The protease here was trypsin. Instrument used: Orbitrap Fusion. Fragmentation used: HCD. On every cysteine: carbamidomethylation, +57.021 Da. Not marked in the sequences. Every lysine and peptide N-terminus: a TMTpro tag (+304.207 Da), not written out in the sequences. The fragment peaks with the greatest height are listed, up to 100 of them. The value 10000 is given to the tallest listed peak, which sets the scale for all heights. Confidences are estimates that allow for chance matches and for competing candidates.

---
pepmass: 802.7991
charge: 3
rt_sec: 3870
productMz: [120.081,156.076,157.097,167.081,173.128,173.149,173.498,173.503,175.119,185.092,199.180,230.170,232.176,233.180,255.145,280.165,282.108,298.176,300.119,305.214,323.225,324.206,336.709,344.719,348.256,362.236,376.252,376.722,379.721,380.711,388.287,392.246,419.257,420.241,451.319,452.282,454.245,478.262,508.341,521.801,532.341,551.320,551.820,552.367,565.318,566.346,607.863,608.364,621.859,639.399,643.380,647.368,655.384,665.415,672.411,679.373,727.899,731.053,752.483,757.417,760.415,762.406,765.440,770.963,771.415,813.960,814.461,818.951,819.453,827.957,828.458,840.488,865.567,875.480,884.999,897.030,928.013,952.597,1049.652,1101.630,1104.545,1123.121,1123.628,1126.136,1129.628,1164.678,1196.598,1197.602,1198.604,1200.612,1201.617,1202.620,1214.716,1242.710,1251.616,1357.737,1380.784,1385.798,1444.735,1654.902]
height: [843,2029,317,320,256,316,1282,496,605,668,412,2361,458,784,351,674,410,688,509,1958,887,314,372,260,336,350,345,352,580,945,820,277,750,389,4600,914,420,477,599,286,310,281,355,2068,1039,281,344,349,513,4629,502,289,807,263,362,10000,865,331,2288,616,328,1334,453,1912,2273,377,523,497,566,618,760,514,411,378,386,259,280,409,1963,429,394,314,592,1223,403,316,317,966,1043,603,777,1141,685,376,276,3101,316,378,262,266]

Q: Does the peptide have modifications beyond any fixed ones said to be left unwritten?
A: The answer is no.

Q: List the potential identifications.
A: GGPRPVSSSIDPSLLSTK
How sure: very high, 99%

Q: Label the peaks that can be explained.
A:
157.097 internal PS-CO
167.081 internal PS-H2O
185.092 internal PS
280.165 internal PSL-H2O
282.108 internal DPS-H2O
298.176 internal PSL
300.119 internal DPS
305.214 cleaved tag
336.709 b4++
362.236 b1+
376.722 b5-NH3++
419.257 b2+
451.319 y1+
521.801 b8++
552.367 y2+
565.318 b9++
621.859 b10++
639.399 y3+
655.384 b4-NH3+
672.411 b4+
679.373 b11++
727.899 b12++
752.483 y4+
762.406 b13-H2O++
771.415 b13++
818.951 b14-H2O++
819.453 b14-H2O++ isotope
827.957 b14++
828.458 b14++ isotope
865.567 y5+
928.013 b16++
952.597 y6+
1049.652 y7+
1101.630 a9+
1129.628 b9+
1164.678 y8+
1214.716 a10+
1242.710 b10+
1357.737 b11+
1654.902 b14+

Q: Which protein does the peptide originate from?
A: Neuron navigator 1 (Nav1, D4A5I4), residues 968 to 985; it is shared, with other genes numbering 1.

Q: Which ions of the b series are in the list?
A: b1, b2, b4, b8, b9, b10, b11, b12, b13, b14 and b16.

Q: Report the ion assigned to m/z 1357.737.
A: The signal at m/z 1357.737 is annotated b11+: the first 11 residues (GGPRPVSSSID), charge 1+.

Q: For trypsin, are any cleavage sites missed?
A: Count: 0.